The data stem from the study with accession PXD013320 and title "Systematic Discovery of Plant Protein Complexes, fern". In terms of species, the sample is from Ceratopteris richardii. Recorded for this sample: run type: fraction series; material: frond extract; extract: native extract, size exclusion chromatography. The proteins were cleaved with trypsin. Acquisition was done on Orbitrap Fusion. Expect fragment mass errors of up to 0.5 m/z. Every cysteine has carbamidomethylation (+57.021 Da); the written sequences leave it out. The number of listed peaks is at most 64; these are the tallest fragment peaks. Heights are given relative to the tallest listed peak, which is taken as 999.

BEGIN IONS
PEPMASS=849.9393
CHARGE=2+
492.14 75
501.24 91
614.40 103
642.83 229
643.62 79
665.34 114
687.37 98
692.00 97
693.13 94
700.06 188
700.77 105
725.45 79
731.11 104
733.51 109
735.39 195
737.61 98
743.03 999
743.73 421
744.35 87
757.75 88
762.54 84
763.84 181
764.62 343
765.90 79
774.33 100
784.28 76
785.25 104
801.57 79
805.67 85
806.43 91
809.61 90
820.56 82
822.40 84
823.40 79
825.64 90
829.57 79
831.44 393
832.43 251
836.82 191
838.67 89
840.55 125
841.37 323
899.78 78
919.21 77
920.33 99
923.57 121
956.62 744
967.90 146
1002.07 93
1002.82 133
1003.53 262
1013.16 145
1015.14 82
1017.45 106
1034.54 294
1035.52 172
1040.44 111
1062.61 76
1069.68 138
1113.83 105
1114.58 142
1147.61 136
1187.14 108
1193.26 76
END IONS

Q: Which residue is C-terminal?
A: Arginine, i.e. R.

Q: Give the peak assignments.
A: y4 (492.14) | y12²⁺ (642.83) | b5 (665.34) | y7 (735.39) | y8 (806.43) | y9 (920.33) | b9-H2O (1003.53) | y10 (1034.54) | y10 13C (1035.52) | y11 (1147.61)

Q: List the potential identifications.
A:
#1 WLDHINNAGSVFLGR: 99%

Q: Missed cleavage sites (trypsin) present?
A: There are none.

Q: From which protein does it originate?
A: histidinol dehydrogenase (KP509_29G061700, A0A8T2R976), residues 406 to 420.

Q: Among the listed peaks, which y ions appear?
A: y4, y7, y8, y9, y10, y11 and y12.

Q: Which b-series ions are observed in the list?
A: b5.